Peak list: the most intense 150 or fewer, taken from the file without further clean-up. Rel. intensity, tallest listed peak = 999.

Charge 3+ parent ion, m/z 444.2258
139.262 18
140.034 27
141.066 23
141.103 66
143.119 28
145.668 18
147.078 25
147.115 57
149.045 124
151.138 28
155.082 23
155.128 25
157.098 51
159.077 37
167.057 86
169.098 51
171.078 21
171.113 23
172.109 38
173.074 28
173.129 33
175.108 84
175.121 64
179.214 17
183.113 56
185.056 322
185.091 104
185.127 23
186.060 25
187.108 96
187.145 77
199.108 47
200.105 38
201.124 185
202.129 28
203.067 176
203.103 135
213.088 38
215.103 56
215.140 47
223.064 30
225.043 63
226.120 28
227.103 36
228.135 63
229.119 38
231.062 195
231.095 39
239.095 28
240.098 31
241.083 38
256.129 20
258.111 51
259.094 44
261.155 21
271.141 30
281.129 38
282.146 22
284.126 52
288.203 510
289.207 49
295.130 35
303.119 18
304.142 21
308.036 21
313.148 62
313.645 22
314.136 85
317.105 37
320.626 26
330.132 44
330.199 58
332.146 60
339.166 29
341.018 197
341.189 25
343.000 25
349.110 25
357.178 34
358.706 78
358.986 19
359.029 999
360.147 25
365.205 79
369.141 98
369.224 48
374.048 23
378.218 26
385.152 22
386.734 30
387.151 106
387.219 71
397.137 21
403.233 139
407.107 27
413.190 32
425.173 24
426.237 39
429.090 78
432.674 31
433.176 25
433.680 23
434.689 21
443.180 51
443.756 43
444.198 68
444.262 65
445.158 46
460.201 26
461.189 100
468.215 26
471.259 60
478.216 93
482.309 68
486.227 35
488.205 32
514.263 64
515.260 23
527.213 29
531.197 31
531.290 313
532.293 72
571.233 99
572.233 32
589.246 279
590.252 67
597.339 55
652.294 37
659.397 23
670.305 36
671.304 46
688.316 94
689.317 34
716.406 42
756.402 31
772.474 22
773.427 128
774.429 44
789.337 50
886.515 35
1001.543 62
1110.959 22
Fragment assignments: 175.121 -> y1 +R | 288.203 -> y2 +L | 403.233 -> y3 +D | 531.290 -> y4 +Q | 773.427 -> y5 +K[GG] | 387.219 -> y5^2 | 886.515 -> y6 +L | 1001.543 -> y7 +D | 231.062 -> b2 +DD | 330.132 -> b3 +V | 514.263 -> y4-17 | 756.402 -> y5-17 | 378.218 -> y5-18^2 | 203.067 -> a2 | 357.178 -> int. QDL | 471.259 -> int. DLK[GG] | 289.207 -> y2 13C | 532.293 -> y4 13C | 774.429 -> y5 13C
First choice: DDVDLK[GG]QDLR (0.99)
Modified residues: a diglycine remnant of ubiquitin on K6
Calculated monoisotopic mass: 1329.6525 Da
Precursor mass error: +2.3 ppm
Matched intensity: 23%
Bond coverage: 8 of 9
Protein match: Kin of IRRE-like protein 1 (KIRREL1, Q96J84)
Taxon: Homo sapiens
Measured neutral mass: 1329.656 Da
Residues the ladder does not order: none

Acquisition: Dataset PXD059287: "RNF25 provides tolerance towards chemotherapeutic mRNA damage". The material is from Homo sapiens. The study asks how cells tolerate RNA damage caused by the chemotherapeutic nucleoside analogue azacytidine, and identifies RNF25 as a resistance factor and GCN1/GCN2 as mediators of the integrated stress response. Triple-SILAC-labelled HAP1 cells of different genotypes (control AAVS, RNF25, GCN1 or GCN2 knockout) were treated with cytidine or azacytidine for 4 hours. Labels were pooled, and ubiquitylome (diGly) and phosphoproteome enrichments were analysed. Recorded for this sample: strain: HAP1; material: cells; dose: 5 µM; time: 4 hours; extract: diGly (ubiquitin remnant) peptide enrichment. Protease used: trypsin. MS instrument: Q Exactive Plus | fragmentation: HCD.